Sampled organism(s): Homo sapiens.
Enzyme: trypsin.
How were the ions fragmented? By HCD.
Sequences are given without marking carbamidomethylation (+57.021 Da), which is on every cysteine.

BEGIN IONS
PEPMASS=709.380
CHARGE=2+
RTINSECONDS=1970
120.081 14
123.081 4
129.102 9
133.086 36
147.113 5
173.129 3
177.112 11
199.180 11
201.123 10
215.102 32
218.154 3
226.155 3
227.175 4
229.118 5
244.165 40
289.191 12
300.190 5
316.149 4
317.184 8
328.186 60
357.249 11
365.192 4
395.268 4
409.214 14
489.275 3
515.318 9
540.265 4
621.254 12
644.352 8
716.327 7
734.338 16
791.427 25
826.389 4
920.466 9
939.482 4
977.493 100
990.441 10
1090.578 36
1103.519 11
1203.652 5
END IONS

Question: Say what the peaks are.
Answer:
m/z 147.113: y1
m/z 244.165: y2
m/z 357.249: y3
m/z 515.318: y5
m/z 791.427: y7
m/z 920.466: y8
m/z 977.493: y9
m/z 1090.578: y10
m/z 1203.652: y11
m/z 215.102: b2
m/z 328.186: b3
m/z 129.102: y1-H2O
m/z 226.155: y2-H2O
m/z 300.190: a3
m/z 199.180: LL-CO internal
m/z 201.123: DL-CO internal
m/z 227.175: LL internal
m/z 229.118: DL internal
m/z 120.081: immonium F

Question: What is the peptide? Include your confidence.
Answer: VDLLGEFQ(deam)SALPK
Chance of being right: 99%
Could also be: none found

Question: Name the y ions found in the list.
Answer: y1, y2, y3, y5, y7, y8, y9, y10 and y11.

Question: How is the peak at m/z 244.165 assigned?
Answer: For m/z 244.165, the assignment is y2: the last 2 residues (PK), charge 1+.